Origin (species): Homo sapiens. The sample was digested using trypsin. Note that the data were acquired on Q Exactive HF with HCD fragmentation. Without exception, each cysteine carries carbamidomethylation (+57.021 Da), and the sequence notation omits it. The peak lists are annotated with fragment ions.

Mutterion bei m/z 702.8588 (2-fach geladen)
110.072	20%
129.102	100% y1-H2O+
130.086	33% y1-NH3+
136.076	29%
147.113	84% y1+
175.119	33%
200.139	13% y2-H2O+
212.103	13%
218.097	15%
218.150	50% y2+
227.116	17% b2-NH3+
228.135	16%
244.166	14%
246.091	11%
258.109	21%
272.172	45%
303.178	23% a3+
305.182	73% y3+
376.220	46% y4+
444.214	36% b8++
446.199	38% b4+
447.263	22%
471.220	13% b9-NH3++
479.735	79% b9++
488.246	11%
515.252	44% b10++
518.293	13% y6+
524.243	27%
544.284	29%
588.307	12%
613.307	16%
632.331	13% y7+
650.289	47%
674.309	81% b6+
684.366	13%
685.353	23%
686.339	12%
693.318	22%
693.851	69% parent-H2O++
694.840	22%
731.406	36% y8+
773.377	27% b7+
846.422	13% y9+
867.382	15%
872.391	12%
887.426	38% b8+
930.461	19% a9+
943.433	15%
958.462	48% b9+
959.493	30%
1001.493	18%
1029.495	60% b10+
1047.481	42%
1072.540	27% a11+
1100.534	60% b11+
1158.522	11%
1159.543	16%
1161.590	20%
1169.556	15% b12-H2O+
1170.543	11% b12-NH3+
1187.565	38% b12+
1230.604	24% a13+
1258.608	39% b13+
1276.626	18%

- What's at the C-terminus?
  Lysine (K)

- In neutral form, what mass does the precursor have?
  Subtract 1.00728 from the m/z and multiply the result by 2: 1403.703 Da.

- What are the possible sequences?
  SRSDIDVNAAASAK, 99%